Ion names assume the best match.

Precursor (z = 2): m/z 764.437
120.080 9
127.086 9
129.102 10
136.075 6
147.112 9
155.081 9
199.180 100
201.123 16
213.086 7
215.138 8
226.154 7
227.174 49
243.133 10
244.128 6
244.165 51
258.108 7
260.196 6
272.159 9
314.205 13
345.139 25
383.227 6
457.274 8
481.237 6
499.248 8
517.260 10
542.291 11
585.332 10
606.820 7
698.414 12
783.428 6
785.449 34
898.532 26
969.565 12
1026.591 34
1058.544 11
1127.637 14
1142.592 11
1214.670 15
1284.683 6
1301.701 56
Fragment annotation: y1 147.112, y2 244.165, y4 457.274, y5 585.332, y6 698.414, y7 785.449, y8 898.532, y9 969.565, y10 1026.591, y11 1127.637, y12 1214.670, y13 1301.701, b2 227.174, b3 314.205, y1-H2O 129.102, y2-H2O 226.154, y13-NH3 1284.683, b4-H2O 383.227, a2 199.180, IS internal 201.123, ALS internal 272.159
Putative IDs:
1) IISSTGALSLQNVPK (prob. 99%)
Modified residues: none
Explained intensity: 74%
Backbone bonds with an ion: 12 of 14
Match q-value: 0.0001
Observed mass: 1526.859 Da
Specificity: one end was not made by the enzyme
Residues the ladder does not order: N12-V13

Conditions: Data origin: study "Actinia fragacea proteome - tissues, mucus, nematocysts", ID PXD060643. In terms of species, the sample is from Actinia fragacea. Sample details: extract: SDT buffer protein extract, trypsin digest. Protease for the digest: trypsin. Acquisition details: instrument Q Exactive HF, fragmentation HCD.